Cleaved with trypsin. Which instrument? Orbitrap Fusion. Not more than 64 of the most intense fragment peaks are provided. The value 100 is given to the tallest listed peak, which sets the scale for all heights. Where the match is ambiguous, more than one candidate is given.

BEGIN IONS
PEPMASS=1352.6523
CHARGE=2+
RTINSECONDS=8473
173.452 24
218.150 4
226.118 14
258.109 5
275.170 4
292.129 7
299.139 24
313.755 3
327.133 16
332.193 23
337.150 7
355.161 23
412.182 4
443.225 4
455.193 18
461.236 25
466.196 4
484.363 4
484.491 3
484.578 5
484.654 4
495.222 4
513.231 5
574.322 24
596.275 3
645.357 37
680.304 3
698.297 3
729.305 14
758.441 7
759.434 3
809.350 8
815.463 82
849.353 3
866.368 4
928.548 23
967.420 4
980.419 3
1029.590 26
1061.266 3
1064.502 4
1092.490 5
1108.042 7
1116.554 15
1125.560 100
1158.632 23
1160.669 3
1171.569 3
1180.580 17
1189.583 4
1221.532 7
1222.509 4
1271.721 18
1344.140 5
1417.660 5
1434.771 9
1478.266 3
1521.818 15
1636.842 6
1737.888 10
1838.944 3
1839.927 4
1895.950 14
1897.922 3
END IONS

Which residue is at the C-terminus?
K = lysine.

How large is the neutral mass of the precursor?
2703.290 Da, where the mass equals 2 times (m/z − 1.00728).

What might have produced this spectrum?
{"YYQPQEGTTDSYLETIGLAIEGGAK": "99%"}

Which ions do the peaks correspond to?
y2 218.150
internal QP 226.118
internal QE 258.109
y3 275.170
internal YQ 292.129
a2 299.139
b2 327.133
y4 332.193
internal PQE-H2O 337.150
internal PQE 355.161
internal PQEG 412.182
y5-H2O 443.225
b3 455.193
y5 461.236
internal PQEGT 513.231
y6 574.322
y7 645.357
b5 680.304
y8 758.441
b6 809.350
y9 815.463
b7 866.368
y10 928.548
b8 967.420
y11 1029.590
y22-H2O++ 1116.554
y22++ 1125.560
y12 1158.632
y23-H2O++ 1180.580
y23++ 1189.583
y13 1271.721
prec-NH3++ 1344.140
y14 1434.771
y15 1521.818
y16 1636.842
y17 1737.888
y18 1838.944
y19 1895.950

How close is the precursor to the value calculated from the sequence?
Calculation gives m/z 1352.6531, hence an error of -0.6 ppm.

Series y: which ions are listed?
y2, y3, y4, y5, y6, y7, y8, y9, y10, y11, y12, y13, y14, y15, y16, y17, y18, y19, y22 and y23.